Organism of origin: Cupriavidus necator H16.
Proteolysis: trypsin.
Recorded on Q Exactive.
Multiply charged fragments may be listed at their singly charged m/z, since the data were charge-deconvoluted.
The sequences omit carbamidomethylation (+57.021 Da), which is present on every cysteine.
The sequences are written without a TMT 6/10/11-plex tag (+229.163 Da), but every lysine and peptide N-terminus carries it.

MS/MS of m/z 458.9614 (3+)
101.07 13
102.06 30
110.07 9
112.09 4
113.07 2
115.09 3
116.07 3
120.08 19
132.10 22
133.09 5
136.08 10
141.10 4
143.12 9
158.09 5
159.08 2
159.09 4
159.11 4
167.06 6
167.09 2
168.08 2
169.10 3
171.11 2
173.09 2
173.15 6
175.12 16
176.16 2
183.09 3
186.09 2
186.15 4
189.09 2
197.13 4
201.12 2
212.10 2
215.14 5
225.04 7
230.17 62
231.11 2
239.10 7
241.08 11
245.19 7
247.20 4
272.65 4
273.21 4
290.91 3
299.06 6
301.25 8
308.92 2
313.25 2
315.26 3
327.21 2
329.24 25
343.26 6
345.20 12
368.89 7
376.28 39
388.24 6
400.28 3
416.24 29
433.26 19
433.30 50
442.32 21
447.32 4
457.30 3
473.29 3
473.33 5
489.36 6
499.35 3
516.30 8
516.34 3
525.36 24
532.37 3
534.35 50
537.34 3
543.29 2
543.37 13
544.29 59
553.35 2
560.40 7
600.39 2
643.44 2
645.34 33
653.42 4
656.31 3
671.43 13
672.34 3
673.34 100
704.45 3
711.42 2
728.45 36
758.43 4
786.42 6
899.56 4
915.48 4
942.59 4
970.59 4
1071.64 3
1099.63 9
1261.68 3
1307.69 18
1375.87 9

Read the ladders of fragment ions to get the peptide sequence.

The neutral mass is 1373.862 Da for the 3+ precursor at m/z 458.9614.

From the C-terminus, the y series, with water plus one proton (19.018) as its origin:
y1 376.28: +357.26 = K(+229.16)
y2 433.30: +57.02 = G
y3 534.35: +101.05 = T
y5 704.45: +170.10 = a gap that may be A + V, or G + L/I (this step gives no order)
Delta mass, final y ion to intact peptide (MH+): 670.42 = a gap (residues unknown)

b series, N-terminal end first, starting from the mass of a proton (1.007):
b1 329.24: +328.23 = V with the terminal +229.16
b2 442.32: +113.08 = L/I
b3 543.37: +101.05 = T
b4 671.43: +128.06 = Q
b5 728.45: +57.02 = G
b7 942.59: +214.14 = a gap that may be L/I + T (this step gives no order)
From the final b ion to the whole peptide (MH+ minus water): 414.27 = a gap that may be G + K(+229.16) (this step gives no order)

From b 728.45, y 534.35 and the neutral mass: 113.08 = L/I

It matches VITQGITGK, which is 1373.865 Da by calculation. Note that the steps do not separate L from I.

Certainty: 0.99
Marked peaks: [(101.07, "imm Q"), (230.17, "tag ion"), (301.25, "a1"), (329.24, "b1"), (376.28, "y1"), (433.30, "y2"), (442.32, "b2"), (516.34, "y3-H2O"), (525.36, "b3-H2O"), (534.35, "y3"), (543.37, "b3"), (643.44, "a4"), (653.42, "b4-H2O"), (671.43, "b4"), (704.45, "y5"), (711.42, "b5-NH3"), (728.45, "b5"), (942.59, "b7")]